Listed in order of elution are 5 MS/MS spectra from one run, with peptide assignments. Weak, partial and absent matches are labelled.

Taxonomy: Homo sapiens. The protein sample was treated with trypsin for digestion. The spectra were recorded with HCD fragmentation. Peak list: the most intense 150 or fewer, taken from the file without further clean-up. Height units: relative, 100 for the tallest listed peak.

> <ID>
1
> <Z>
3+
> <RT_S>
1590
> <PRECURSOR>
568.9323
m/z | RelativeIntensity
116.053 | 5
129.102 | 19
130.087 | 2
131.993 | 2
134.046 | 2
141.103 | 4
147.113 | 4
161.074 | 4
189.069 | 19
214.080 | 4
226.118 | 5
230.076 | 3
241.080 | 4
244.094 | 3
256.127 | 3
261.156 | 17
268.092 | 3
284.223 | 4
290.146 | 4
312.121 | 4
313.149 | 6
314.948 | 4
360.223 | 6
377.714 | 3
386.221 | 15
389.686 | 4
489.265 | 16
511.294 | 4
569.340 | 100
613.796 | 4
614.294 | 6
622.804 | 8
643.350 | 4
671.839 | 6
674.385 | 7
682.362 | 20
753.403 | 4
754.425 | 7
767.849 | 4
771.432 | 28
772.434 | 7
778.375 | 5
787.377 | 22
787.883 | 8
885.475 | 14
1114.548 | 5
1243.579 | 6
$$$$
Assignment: MGSSVENDNPGKEVNK (prob. 99%)
Mods: none | Source protein: DNA polymerase kappa (POLK, Q9UBT6) | Order not fixed by the main ion series: N7-D8, G11-K12
Fragment annotation: 129.102 [y1-H2O]; 130.087 [y1-NH3]; 147.113 [y1]; 161.074 [a2]; 189.069 [b2]; 230.076 [internal ND]; 244.094 [internal EN]; 261.156 [y2]; 360.223 [y3]; 377.714 [y7-NH3 2+]; 386.221 [y7 2+]; 489.265 [y4]; 613.796 [y11-NH3 2+]; 614.294 [y11-NH3 2+ M+1]; 671.839 [y12 2+]; 674.385 [y6]; 771.432 [y7]; 772.434 [y7 M+1]; 778.375 [y15-H2O 2+]; 787.377 [y15 2+]; 787.883 [y15 2+ M+1]; 885.475 [y8]; 1114.548 [y10]; 1243.579 [y11]

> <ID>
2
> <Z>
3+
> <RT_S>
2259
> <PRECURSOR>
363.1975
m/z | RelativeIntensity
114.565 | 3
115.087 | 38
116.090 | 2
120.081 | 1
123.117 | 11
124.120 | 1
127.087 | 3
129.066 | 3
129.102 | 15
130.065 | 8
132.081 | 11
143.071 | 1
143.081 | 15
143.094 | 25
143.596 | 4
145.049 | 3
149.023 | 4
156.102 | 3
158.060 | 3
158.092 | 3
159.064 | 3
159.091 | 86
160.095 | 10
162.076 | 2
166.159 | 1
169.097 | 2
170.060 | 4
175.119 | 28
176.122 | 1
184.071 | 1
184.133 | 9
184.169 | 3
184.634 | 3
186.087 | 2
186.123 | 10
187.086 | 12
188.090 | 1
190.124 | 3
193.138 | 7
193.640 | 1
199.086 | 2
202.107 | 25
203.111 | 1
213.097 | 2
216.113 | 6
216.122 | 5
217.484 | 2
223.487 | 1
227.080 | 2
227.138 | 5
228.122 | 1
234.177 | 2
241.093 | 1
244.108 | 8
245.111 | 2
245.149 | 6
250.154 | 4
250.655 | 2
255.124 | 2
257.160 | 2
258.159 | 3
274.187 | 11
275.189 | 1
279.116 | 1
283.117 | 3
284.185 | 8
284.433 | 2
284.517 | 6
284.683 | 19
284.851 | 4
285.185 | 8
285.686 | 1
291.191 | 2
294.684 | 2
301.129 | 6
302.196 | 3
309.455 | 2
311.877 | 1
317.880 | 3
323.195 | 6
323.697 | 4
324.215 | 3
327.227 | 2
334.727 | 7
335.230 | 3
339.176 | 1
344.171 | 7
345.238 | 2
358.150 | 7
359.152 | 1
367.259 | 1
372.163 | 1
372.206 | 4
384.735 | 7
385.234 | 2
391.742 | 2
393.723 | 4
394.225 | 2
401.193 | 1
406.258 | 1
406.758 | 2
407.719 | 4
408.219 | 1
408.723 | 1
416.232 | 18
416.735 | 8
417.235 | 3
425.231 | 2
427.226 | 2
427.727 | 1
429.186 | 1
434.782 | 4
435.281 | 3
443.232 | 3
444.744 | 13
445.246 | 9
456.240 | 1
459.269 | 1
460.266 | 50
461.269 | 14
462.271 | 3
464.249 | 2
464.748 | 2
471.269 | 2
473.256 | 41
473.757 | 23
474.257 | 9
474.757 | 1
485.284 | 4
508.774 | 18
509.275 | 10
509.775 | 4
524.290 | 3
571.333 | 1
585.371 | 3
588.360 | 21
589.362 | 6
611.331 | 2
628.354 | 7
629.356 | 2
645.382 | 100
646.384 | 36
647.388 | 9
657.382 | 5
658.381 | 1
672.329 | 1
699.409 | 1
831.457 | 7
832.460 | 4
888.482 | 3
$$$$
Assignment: AAGGWGKWVR (prob. 99%)
Mods: none | Source protein: BTB/POZ domain-containing protein KCTD17 (KCTD17, Q8N5Z5) | Order not fixed by the main ion series: none
Fragment annotation: 115.087 [a2]; 116.090 [a2 M+1]; 129.066 [internal AG]; 143.081 [b2]; 158.092 [y1-NH3]; 159.091 [imm(W)]; 160.095 [imm(W) M+1]; 175.119 [y1]; 176.122 [y1 M+1]; 186.087 [internal AGG]; 186.123 [internal GK]; 216.113 [internal GW-CO]; 244.108 [internal GW]; 245.111 [internal GW M+1]; 257.160 [y2-NH3]; 274.187 [y2]; 275.189 [y2 M+1]; 294.684 [y4 2+]; 301.129 [internal GGW]; 323.195 [y5 2+]; 323.697 [y5 2+ M+1]; 358.150 [internal GGWG]; 359.152 [internal GGWG M+1]; 407.719 [y6-NH3 2+]; 408.219 [y6-NH3 2+ M+1]; 416.232 [y6 2+]; 416.735 [y6 2+ M+1]; 417.235 [y6 2+ M+2]; 444.744 [y7 2+]; 445.246 [y7 2+ M+1]; 460.266 [y3]; 461.269 [y3 M+1]; 462.271 [y3 M+2]; 471.269 [internal GKWV]; 473.256 [y8 2+]; 473.757 [y8 2+ M+1]; 474.257 [y8 2+ M+2]; 474.757 [y8 2+ M+3]; 508.774 [y9 2+]; 509.275 [y9 2+ M+1]; 509.775 [y9 2+ M+2]; 571.333 [y4-NH3]; 588.360 [y4]; 589.362 [y4 M+1]; 628.354 [y5-NH3]; 629.356 [y5-NH3 M+1]; 645.382 [y5]; 646.384 [y5 M+1]; 647.388 [y5 M+2]; 831.457 [y6]; 832.460 [y6 M+1]; 888.482 [y7]

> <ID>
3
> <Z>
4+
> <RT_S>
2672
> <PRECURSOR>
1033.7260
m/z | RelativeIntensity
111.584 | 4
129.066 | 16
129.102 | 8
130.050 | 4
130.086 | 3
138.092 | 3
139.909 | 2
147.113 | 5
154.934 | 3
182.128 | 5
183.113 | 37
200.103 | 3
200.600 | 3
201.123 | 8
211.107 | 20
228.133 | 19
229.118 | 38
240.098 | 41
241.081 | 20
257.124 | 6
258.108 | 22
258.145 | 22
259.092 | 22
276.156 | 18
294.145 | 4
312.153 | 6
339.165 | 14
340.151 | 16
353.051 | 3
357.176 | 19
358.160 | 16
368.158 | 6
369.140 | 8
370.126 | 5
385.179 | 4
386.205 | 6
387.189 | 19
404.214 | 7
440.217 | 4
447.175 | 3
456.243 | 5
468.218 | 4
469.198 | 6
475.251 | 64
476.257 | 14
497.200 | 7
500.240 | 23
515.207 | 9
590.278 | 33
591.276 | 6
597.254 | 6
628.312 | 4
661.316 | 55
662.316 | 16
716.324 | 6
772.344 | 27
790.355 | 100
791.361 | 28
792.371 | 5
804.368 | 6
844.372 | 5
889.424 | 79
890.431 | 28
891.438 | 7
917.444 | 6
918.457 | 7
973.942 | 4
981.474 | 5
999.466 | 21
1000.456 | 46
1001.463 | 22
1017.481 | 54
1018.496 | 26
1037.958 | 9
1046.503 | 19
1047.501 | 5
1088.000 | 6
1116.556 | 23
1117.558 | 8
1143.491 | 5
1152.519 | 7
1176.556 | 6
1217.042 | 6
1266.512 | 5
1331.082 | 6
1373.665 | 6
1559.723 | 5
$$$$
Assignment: TKSTEEQLEEQQQQEEEVEEVEVEQVQVEADAQEK (prob. 99%)
Mods: none | Source protein: BTB/POZ domain-containing protein KCTD17 (KCTD17, Q8N5Z5) | Order not fixed by the main ion series: T1-Q7, E10-Q12, Q14-E17, V18-V23, E24-Q25
Fragment annotation: 129.102 [y1-H2O]; 130.086 [y1-NH3]; 147.113 [y1]; 200.103 [internal AQ]; 201.123 [internal EV-CO]; 211.107 [internal EV-H2O]; 228.133 [internal QV]; 229.118 [internal EV]; 240.098 [internal EQ-H2O]; 241.081 [internal EE-H2O]; 257.124 [internal QQ]; 258.108 [internal EQ]; 258.145 [y2-H2O]; 259.092 [internal EE]; 276.156 [y2]; 339.165 [internal VEQ-H2O]; 340.151 [internal EEV-H2O]; 357.176 [internal VEQ]; 358.160 [internal EEV]; 386.205 [y3-H2O]; 387.189 [y3-NH3]; 404.214 [y3]; 447.175 [internal STEE]; 456.243 [internal VEQV]; 475.251 [y4]; 476.257 [y4 M+1]; 500.240 [y9-H2O 2+]; 515.207 [internal EEQQ]; 590.278 [y5]; 661.316 [y6]; 662.316 [y6 M+1]; 716.324 [b12 2+]; 772.344 [y7-H2O]; 790.355 [y7]; 791.361 [y7 M+1]; 804.368 [b7]; 889.424 [y8]; 890.431 [y8 M+1]; 891.438 [y8 M+2]; 917.444 [b8]; 999.466 [y9-H2O]; 1000.456 [y9-NH3]; 1001.463 [y9-NH3 M+1]; 1017.481 [y9]; 1037.958 [b17 2+]; 1046.503 [b9]; 1047.501 [b9 M+1]; 1116.556 [y10]; 1117.558 [y10 M+1]; 1143.491 [b19-NH3 2+]; 1373.665 [y12]; 1559.723 [b13]

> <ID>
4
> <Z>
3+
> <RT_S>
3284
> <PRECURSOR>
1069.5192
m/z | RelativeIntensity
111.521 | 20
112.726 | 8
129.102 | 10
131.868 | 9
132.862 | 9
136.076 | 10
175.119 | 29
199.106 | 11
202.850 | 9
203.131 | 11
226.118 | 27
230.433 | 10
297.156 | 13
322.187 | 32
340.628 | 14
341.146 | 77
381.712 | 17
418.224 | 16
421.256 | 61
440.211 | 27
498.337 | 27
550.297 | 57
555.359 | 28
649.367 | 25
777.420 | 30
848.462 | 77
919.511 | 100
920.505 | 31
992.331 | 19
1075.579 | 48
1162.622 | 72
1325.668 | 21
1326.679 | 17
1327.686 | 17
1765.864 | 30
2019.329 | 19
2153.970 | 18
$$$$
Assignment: DSVGAASVNLEPSDVPQ[Deamidated]DVYSGVAAQVEVFR (prob. 70%); DSVGAASVN[Deamidated]LEPSDVPQDVYSGVAAQVEVFR (prob. 20%)
Source protein: DNA-directed RNA polymerase, mitochondrial (POLRMT, O00411)
Fragment annotation for the leading candidate: 136.076 [imm(Y)]; 175.119 [y1]; 322.187 [y2]; 341.146 [b4-H2O]; 421.256 [y3]; 550.297 [y4]; 649.367 [y5]; 777.420 [y6]; 848.462 [y7]; 919.511 [y8]; 1075.579 [y10]; 1162.622 [y11]; 1325.668 [y12]; 1326.679 [y12 M+1]; 1327.686 [y12 M+2]; 1765.864 [y16]

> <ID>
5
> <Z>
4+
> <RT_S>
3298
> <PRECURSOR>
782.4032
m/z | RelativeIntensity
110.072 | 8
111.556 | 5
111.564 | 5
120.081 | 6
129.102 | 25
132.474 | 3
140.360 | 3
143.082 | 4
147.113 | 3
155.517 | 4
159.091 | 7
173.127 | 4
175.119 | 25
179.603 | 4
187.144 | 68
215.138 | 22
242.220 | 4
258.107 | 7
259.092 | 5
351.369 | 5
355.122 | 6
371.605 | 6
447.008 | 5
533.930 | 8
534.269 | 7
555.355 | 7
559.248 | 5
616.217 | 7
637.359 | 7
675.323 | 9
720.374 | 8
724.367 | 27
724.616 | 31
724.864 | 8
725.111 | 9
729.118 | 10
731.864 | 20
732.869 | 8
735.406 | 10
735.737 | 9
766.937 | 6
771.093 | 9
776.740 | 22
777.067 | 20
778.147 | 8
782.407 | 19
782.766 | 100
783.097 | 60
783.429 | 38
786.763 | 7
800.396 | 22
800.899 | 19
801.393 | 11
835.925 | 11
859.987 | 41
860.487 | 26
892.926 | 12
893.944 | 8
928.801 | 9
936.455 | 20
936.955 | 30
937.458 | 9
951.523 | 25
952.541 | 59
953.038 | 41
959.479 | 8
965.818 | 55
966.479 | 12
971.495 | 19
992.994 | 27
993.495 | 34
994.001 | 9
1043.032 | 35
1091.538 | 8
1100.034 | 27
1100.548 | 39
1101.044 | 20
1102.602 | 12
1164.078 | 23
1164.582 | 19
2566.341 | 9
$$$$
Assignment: TLQEDLVKDVLSNAHIQNELEREFER with an M+1 precursor (prob. 90%)
Mods: none | Source protein: DNA-directed RNA polymerase II subunit RPB1 (POLR2A, P24928) | Order not fixed by the main ion series: T1-L2, Q3-V7, D9-V10, Q17-E25
Fragment annotation: 110.072 [imm(H)]; 120.081 [imm(F)]; 175.119 [y1]; 187.144 [a2]; 215.138 [b2]; 533.930 [y12 3+]; 534.269 [y12 3+ M+1]; 675.323 [y10 2+]; 731.864 [y11 2+]; 800.396 [y12 2+]; 800.899 [y12 2+ M+1]; 835.925 [y13 2+]; 892.926 [y14 2+]; 936.455 [y15 2+]; 936.955 [y15 2+ M+1]; 937.458 [y15 2+ M+2]; 992.994 [y16 2+]; 993.495 [y16 2+ M+1]; 994.001 [y16 2+ M+2]; 1091.538 [y18-NH3 2+]; 1100.034 [y18 2+]; 1164.078 [y19 2+]; 1164.582 [y19 2+ M+1]